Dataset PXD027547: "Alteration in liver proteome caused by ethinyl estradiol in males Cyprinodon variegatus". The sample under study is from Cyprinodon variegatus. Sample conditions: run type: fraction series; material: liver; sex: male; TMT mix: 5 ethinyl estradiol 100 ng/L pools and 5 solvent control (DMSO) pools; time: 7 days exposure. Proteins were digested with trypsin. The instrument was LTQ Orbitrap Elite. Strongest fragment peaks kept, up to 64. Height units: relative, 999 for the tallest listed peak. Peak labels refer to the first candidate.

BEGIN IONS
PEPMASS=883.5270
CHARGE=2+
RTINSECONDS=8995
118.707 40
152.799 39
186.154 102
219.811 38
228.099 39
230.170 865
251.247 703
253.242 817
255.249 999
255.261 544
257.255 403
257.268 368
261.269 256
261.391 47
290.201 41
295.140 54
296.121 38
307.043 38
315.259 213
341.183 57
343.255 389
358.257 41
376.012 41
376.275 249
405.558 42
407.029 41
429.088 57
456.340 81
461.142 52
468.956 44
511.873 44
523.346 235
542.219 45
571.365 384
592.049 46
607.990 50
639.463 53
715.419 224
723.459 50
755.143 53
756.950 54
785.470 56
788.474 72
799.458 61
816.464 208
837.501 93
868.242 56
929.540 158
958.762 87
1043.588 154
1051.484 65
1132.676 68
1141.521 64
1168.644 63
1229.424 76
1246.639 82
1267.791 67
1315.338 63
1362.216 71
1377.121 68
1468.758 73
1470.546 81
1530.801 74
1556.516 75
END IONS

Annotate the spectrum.
- whole tag, 230.17
- a1, 315.26
- b1, 343.26
- y1, 376.28
- b2, 456.34
- y2, 523.35
- b3, 571.37
- b5, 715.42
- y4, 723.46
- a6, 788.47
- b6, 816.46
- y5, 837.50
- b7, 929.54
- b8, 1043.59

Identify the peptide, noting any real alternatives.
[+229.1629]-LLDGSTINTVFK[+229.1629] - near certain, 99%

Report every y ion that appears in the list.
y1, y2, y4 and y5.

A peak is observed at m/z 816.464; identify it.
m/z 816.464 is b6: the first 6 residues (LLDGST), charge 1+.